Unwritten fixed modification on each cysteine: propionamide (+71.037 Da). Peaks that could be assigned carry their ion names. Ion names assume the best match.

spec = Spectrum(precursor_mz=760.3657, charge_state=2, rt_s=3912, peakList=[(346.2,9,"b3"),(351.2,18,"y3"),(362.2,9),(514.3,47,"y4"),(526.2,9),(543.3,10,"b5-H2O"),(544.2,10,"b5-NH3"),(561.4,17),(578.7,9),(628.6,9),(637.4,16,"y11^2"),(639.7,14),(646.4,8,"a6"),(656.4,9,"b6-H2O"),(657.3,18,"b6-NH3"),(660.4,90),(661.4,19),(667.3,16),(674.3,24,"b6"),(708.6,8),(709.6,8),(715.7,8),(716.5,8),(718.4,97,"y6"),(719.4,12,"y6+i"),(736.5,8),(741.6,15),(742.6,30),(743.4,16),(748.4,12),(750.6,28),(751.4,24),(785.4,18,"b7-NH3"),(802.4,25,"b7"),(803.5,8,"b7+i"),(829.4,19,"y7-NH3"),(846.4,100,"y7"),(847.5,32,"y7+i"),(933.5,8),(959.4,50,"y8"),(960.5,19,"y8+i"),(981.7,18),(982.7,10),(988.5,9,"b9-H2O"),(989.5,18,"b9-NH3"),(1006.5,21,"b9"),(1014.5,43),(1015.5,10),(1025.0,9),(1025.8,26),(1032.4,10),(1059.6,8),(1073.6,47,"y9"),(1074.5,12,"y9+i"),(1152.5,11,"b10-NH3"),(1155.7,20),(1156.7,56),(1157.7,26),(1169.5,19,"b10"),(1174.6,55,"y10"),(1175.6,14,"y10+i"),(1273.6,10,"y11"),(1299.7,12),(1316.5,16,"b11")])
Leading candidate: MDVTNLQGFYFGK (secure, 99%)
Modifications: none
Formula: C70H102N16O20S
Calculated mass: 1518.7177 Da
Bonds covered: 9 of 12
Order taken from the database: M1-D2, G8-F9, G12-K13

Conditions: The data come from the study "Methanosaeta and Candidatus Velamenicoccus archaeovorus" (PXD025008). Sample details: run type: fraction series; organism: Methanosaeta and Candidatus Velamenicoccus archaeovorus (enrichment culture); material: cells; medium: methanogenic medium with limonene as carbon source; extract: 10 000 S pellet (10kS cells); fraction: gel slice 04. Proteins were subjected to digestion with trypsin. Instrument and fragmentation method: LTQ Orbitrap Velos, CID. Low-resolution MS/MS; allow 0.5 m/z on fragment masses.